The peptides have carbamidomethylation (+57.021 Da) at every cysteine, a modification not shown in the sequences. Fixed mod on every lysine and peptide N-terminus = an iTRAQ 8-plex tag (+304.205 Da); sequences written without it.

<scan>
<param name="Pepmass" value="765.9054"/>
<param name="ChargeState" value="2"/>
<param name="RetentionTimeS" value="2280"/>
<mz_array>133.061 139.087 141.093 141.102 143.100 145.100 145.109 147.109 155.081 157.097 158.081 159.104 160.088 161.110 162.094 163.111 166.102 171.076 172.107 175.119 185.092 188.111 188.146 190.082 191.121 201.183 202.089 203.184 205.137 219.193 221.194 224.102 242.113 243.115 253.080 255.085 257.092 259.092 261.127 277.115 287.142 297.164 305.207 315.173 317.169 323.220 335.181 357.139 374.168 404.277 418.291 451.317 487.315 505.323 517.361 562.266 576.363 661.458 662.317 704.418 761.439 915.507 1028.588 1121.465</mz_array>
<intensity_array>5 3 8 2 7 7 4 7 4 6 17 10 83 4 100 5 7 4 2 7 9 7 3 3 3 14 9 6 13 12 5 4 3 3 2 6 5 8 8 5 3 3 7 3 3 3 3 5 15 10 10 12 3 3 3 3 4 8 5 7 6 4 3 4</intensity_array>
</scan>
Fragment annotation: 133.061 = y1 | 190.082 = y2 | 277.115 = y3 | 374.168 = y4 | 404.277 = b1 | 505.323 = b2 | 576.363 = b3 | 704.418 = b4 | 761.439 = b5 | 915.507 = b7 | 1028.588 = b8 | 357.139 = y4-17 | 487.315 = b2-18
Potential peptides: {"VTAQGPGLEPSGN": "fairly high, 90%"}
Mods: only the fixed ones | Chemical formula: C58[13C]7H107N18[15N]O23 | Precursor error: -2.0 ppm | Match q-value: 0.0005 | Precursor neutral mass: 1529.796 Da | Residues whose order the peaks leave open: P6-G7

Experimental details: The sample under study is from Homo sapiens. Experimental condition: material: uterosacral ligament connective tissue. The peptides come from proteins digested with trypsin. The mass spectrometer was Q Exactive.